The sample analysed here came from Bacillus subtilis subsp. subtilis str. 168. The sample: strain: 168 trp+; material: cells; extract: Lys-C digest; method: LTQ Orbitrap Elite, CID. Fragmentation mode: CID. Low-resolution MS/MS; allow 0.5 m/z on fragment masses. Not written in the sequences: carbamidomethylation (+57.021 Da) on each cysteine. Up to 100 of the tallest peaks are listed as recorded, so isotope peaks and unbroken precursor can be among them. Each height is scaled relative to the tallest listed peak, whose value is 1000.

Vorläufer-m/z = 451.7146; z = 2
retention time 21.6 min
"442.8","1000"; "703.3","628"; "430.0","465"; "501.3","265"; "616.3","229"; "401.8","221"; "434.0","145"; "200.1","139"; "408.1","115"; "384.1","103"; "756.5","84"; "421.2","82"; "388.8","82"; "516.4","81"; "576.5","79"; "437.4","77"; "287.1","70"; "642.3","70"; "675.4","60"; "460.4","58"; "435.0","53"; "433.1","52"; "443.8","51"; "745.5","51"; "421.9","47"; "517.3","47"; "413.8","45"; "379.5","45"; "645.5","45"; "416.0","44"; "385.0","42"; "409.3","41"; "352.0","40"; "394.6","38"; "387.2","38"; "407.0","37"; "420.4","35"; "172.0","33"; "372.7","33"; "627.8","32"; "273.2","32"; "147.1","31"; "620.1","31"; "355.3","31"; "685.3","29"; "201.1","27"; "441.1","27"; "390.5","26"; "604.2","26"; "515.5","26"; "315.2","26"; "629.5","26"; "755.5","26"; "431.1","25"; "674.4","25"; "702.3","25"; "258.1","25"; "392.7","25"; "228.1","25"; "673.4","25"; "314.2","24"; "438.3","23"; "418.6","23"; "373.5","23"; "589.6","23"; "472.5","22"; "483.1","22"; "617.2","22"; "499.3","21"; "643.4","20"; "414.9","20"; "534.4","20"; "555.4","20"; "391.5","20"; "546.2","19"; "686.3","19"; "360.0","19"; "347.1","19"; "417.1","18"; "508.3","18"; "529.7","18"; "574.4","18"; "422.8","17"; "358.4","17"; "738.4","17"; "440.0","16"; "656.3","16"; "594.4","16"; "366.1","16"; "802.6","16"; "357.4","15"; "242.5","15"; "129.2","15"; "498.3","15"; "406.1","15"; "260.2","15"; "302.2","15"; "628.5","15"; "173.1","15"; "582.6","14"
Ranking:
1. [Carbamyl]-GVSDPEQK 75%
2. something else 25%
Ions assigned: 147.1 (y1) | 200.1 (b2) | 258.1 (y2-NH3) | 287.1 (b3) | 384.1 (b4-H2O) | 387.2 (y3-NH3) | 401.8 (y7(2+)) | 442.8 (precursor-H2O(2+)) | 499.3 (b5) | 501.3 (y4) | 616.3 (y5) | 617.2 (y5+i) | 685.3 (y6-H2O) | 703.3 (y6) | 756.5 (b7)